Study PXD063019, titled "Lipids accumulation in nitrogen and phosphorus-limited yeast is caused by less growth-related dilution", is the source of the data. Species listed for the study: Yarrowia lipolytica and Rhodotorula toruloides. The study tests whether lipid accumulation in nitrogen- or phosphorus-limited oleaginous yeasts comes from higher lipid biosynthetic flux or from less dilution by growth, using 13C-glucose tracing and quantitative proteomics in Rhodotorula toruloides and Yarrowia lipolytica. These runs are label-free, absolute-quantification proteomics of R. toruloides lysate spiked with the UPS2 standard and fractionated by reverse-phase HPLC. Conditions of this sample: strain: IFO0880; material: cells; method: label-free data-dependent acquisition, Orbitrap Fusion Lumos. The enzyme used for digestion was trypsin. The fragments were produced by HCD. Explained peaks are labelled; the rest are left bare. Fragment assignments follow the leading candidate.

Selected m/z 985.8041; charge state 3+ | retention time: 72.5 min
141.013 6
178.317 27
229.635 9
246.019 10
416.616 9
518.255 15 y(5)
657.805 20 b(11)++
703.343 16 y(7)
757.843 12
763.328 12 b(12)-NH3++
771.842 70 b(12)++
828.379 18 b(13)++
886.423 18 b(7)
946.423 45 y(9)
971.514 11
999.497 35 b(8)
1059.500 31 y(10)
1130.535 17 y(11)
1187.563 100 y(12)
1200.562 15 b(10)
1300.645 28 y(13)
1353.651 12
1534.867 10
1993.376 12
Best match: YRGH(ox)LENISNNC(nem)LIGAINEANGEANK
Estimated confidence: 0.35
Observed mass: 2954.390 Da